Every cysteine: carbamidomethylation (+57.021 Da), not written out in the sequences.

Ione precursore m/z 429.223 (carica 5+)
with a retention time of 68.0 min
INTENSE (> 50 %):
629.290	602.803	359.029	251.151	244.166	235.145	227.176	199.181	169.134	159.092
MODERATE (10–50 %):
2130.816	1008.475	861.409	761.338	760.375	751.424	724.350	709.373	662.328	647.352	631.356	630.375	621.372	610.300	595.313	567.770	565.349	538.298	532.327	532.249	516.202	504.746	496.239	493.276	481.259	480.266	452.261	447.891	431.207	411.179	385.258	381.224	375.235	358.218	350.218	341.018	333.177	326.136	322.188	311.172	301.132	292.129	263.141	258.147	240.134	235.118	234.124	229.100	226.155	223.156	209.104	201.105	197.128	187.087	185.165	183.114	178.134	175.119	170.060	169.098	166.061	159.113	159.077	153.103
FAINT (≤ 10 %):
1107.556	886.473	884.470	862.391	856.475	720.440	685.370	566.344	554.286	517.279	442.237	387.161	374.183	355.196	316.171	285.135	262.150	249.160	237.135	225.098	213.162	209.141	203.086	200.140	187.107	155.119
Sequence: VSAPVNLYHSHDAWLAHPK
How sure: 0.90
Alternative assignments: none
Chemical formula: C99H144N28O26
Bonds covered: 8 of 18
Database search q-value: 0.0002
Protein match: Egg-specific protein (693022, Q17219)
Precursor neutral mass: 2141.079 Da
Order not fixed by the main ion series: V1-S2, V5-A13, P18-K19
Identified fragments: 159.092 [immonium W] | 159.113 [a2] | 169.098 [b2-H2O] | 187.107 [b2] | 226.155 [y2-H2O] | 240.134 [b3-H2O] | 244.166 [y2] | 258.147 [b3] | 355.196 [b4] | 381.224 [y3] | 452.261 [y4] | 565.349 [y5] | 751.424 [y6]
Probable co-eluting peptide: YVLHPVFHEVYGEK [z=4] - 263.141 [b2] | 333.177 [y3] | 496.239 [y4] | 724.350 [y6] | 856.475 [b7] | 861.409 [y7] | 1008.475 [y8]

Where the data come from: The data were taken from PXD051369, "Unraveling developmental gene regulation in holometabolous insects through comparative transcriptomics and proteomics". Sample source (organism): Bombyx mori. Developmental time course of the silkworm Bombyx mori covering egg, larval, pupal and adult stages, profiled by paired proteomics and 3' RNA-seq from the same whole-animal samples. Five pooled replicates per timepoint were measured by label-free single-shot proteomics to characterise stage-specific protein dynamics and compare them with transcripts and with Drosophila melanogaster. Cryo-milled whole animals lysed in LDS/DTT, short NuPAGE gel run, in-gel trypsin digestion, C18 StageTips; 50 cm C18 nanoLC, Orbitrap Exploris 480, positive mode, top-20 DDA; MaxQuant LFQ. Conditions of this sample: material: whole animal; time: egg, freshly laid (white); stage: egg. Enzyme used for proteolysis: trypsin. Spectra from Orbitrap Exploris 480, fragmentation method HCD.